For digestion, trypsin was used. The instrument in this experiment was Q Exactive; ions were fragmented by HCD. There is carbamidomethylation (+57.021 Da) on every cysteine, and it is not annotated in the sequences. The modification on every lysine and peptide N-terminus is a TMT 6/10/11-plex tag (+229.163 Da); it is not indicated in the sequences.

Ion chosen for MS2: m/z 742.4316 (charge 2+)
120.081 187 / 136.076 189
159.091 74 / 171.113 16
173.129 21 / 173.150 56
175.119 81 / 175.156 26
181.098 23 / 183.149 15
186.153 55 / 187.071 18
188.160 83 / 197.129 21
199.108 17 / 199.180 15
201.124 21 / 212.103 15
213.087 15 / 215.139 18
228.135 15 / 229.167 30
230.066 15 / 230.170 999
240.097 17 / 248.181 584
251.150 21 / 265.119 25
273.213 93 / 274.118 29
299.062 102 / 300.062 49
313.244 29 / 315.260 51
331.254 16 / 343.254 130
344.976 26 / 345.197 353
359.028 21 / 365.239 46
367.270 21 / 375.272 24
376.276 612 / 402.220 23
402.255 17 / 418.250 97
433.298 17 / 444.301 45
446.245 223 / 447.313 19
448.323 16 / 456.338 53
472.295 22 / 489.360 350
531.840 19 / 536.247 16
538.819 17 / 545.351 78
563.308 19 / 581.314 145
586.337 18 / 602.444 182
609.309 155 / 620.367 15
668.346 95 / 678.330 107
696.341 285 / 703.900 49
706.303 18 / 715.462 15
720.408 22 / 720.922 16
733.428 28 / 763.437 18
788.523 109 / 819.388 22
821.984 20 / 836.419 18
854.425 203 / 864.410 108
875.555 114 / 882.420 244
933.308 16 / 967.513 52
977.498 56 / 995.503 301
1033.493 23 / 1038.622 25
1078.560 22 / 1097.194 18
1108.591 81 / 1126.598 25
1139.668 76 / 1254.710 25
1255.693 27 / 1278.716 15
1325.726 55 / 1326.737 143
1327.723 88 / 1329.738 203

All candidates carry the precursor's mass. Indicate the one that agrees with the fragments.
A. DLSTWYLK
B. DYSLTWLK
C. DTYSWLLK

Choose C, DTYSWLLK. Matched fragment ions of the b and y series: 6 for A, 6 for B and 14 for C.

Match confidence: very high, 99%
Fragment matches:
m/z 230.170: intact tag
m/z 376.276: y1+
m/z 345.197: b1+
m/z 489.360: y2+
m/z 995.503: b6+
m/z 696.341: b4+
m/z 882.420: b5+
m/z 446.245: b2+
m/z 854.425: a5+
m/z 136.076: immonium Y
m/z 602.444: y3+
m/z 609.309: b3+
m/z 581.314: a3+
m/z 875.555: y5+
m/z 788.523: y4+
m/z 864.410: b5-H2O+
m/z 678.330: b4-H2O+
m/z 418.250: a2+
m/z 668.346: a4+
m/z 1108.591: b7+
m/z 1139.668: y7+
m/z 159.091: immonium W
m/z 977.498: b6-H2O+
m/z 967.513: a6+
m/z 274.118: internal-SW
m/z 733.428: p-H2O++
m/z 265.119: internal-TY
m/z 1038.622: y6+